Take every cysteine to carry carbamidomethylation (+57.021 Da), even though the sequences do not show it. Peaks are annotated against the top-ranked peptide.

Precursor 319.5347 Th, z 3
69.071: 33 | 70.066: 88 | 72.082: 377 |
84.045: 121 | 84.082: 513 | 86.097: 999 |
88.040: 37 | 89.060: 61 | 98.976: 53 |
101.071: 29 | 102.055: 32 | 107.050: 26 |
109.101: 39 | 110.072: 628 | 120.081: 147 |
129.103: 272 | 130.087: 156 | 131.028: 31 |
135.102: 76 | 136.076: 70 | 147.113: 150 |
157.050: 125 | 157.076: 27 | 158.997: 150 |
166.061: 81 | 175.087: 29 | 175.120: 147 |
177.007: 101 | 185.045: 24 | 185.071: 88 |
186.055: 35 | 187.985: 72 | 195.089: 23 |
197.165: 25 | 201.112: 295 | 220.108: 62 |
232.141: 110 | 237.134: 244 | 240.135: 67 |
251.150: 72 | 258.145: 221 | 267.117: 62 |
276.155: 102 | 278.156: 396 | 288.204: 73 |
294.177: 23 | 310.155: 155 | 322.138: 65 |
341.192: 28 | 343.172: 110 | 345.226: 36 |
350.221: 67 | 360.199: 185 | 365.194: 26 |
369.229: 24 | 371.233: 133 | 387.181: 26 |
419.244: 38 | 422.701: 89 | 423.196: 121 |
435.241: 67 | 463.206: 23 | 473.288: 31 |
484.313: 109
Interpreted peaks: immonium E-H2O = 84.045; immonium K-NH3 = 84.082; immonium L/I = 86.097; immonium Q = 101.071; immonium E = 102.055; y1 = 175.120; y2 = 232.141; b2-H2O = 240.135; b2 = 258.145; y3-NH3 = 343.172; y3 = 360.199; b3 = 371.233; y4 = 473.288; b4 = 484.313
Sequences that fit:
1. KEIILQGR | almost certain
Modifications: none; Molecular formula: C42H77N13O12; Calculated mass: 955.5815 Da; Error: +0.8 ppm; Share of listed intensity explained: 35%; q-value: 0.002; From protein: Phosphoenolpyruvate synthase (ppsA, P56070); Organism: Helicobacter pylori; Neutral mass: 955.582 Da

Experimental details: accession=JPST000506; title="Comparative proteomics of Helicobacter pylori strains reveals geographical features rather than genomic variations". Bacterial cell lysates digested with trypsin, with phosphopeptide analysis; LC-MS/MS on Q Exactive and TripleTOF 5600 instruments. Sample conditions: organism: Helicobacter pylori. Digested with trypsin.